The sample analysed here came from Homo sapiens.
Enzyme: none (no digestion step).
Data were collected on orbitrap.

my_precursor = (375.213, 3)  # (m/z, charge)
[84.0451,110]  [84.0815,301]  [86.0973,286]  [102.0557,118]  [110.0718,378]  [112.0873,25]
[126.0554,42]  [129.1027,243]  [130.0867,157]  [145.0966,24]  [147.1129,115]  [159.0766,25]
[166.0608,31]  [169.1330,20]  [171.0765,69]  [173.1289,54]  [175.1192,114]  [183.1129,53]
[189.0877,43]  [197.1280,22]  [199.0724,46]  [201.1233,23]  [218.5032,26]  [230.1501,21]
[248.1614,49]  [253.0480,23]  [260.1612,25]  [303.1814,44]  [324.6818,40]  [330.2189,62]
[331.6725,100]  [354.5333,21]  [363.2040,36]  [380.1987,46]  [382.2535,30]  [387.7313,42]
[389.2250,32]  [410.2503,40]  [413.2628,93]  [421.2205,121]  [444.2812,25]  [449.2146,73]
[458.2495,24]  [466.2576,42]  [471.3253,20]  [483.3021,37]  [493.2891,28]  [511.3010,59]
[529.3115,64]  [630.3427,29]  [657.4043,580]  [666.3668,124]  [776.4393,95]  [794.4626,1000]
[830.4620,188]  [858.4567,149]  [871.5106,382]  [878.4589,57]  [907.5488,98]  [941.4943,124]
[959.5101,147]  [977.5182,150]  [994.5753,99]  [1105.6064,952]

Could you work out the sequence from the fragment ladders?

Precursor (3+) at m/z 375.213: neutral mass 1122.617 Da.

y ions read from the C-terminal end; the starting point is water plus a proton (19.018):
y1 147.1129: +128.0951 = K
y2 248.1614: +101.0485 = T
y4 444.2812: +196.1198 = possibly P + V (order not shown)
y6 657.4043: +213.1231 = possibly G + R, or N + V (order not shown)
y7 794.4626: +137.0583 = H
y8 907.5488: +113.0862 = L/I
y9 994.5753: +87.0265 = S
Delta (MH+ - last y): 129.05 = E

That gives ESLH<213.1231><196.1198>TK; these steps do not settle the rest. Read L as L or I.

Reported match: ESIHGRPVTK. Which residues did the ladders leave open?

GR accounts for the 213.1231 gap (calc. 213.123).
PV accounts for the 196.1198 gap (calc. 196.121).
Peptide mass: 1122.615 Da (calculated).

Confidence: 0.99
Assignments:
- 84.0451: E-H2O immonium
- 84.0815: K-NH3 immonium
- 86.0973: L/I immonium
- 102.0557: a1
- 110.0718: H immonium
- 112.0873: R-NH3 immonium
- 129.1027: y1-H2O
- 130.0867: y1-NH3
- 147.1129: y1
- 169.1330: int PV-CO
- 173.1289: int SI-CO
- 183.1129: int SI-H2O
- 189.0877: a2
- 197.1280: int PV
- 199.0724: b2-H2O
- 201.1233: int SI
- 230.1501: y2-H2O
- 248.1614: y2
- 331.6725: b6-H2O 2+
- 380.1987: b7-H2O 2+
- 389.2250: y7-NH3 2+
- 410.2503: int GRPV
- 444.2812: y4
- 449.2146: b4-H2O
- 657.4043: y6
- 794.4626: y7
- 858.4567: b8-H2O
- 907.5488: y8
- 959.5101: b9-H2O
- 977.5182: b9
- 994.5753: y9